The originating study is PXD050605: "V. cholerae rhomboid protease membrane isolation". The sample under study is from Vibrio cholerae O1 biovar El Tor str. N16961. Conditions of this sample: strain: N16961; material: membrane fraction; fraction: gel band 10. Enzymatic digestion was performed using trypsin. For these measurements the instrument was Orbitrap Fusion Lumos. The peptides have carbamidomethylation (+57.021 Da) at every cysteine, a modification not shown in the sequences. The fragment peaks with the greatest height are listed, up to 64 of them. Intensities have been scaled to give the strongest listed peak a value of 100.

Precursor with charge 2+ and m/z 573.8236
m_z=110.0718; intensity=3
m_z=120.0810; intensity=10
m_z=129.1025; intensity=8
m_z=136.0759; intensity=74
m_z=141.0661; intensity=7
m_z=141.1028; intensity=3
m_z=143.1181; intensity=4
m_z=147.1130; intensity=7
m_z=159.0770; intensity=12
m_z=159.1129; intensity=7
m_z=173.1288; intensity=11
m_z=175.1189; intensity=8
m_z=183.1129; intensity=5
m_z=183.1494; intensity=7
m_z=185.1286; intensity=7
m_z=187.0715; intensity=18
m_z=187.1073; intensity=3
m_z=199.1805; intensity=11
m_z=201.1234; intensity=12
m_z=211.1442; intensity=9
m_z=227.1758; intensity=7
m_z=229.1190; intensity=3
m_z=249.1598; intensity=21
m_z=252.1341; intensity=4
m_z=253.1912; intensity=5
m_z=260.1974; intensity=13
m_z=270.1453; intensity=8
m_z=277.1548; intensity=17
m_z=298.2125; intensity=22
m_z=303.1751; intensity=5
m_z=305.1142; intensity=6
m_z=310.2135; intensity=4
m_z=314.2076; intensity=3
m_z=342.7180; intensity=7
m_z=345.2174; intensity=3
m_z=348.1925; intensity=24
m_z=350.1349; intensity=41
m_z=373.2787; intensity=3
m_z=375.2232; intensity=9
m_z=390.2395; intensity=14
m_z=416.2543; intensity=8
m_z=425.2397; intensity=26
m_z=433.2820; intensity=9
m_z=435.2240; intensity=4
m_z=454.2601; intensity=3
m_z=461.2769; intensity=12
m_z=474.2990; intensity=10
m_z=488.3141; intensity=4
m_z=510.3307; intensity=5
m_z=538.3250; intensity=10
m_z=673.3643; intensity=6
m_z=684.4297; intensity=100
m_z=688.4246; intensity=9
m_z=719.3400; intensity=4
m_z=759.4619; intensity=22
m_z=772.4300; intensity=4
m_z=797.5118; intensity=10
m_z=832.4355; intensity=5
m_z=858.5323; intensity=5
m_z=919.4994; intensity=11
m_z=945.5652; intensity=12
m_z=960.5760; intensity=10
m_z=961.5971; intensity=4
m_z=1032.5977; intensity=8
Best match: GEYIPIVDLK 99%
Modifications: none
Theoretical neutral mass: 1145.6332 Da
Mass error: -0.5 ppm
Explained intensity: 57%
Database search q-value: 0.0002
Organism: Vibrio cholerae
Neutral mass: 1145.633 Da
Residues the ladder does not order: G1-E2, P5-V7
Fragment ions: y1-H2O = 129.1025, imm Y = 136.0759, y1 = 147.1130, a2 = 159.0770, int(IP-CO) = 183.1494, b2 = 187.0715, int(DL-CO) = 201.1234, int(IP) = 211.1442, int(DL) = 229.1190, int(YI-CO) = 249.1598, y2 = 260.1974, int(YI) = 277.1548, int(PIV) = 310.2135, y6(2+) = 342.7180, b3 = 350.1349, y3 = 375.2232, int(PIVD) = 425.2397, int(PIVDL) = 538.3250, y6 = 684.4297, b7 = 772.4300, y7 = 797.5118, y8 = 960.5760